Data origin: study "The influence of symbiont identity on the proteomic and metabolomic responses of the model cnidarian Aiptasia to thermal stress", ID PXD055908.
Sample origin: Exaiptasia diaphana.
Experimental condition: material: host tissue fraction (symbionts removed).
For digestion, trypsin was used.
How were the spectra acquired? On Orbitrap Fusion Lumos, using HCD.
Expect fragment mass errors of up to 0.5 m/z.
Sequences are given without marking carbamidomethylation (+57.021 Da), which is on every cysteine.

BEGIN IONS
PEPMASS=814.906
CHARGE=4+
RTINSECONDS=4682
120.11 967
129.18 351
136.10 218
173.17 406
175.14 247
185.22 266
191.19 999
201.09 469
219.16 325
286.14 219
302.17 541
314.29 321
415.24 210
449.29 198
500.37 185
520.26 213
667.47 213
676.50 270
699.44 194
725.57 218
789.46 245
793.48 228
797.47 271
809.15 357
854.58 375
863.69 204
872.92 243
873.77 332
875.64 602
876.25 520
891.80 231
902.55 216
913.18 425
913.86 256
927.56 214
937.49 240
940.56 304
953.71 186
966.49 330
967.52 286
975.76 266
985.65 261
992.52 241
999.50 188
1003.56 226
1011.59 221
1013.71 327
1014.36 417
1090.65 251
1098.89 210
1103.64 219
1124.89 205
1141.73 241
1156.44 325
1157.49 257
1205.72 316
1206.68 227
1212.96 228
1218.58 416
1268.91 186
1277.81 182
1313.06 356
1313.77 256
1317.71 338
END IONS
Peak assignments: 120.11 imm(F) | 136.10 imm(Y) | 175.14 y1 | 191.19 a2 | 201.09 b2-18 or y3^2 | 219.16 b2 | 449.29 b4 | 520.26 b5 | 667.47 y11^2 | 676.50 y5 | 789.46 y6 | 809.15 y20^3 | 863.69 y14^2 | 875.64 y22^3 | 902.55 y7 | 913.18 y23^3 | 953.71 b17-18^2 | 1003.56 y8 | 1013.71 y26^3 | 1090.65 y9 | 1098.89 y18^2 | 1156.44 y19^2 | 1205.72 y10 | 1206.68 y10 isotope | 1212.96 y20^2 | 1313.06 y22^2
Assignment: AFDDAIAELDNLKDDNYKDSTLIM[+15.9949]QLLR
Conf.: 0.99
Other candidates: n/a
Formula: C141H226N36O50S
Intensity explained: 45%
Neutral mass: 3255.595 Da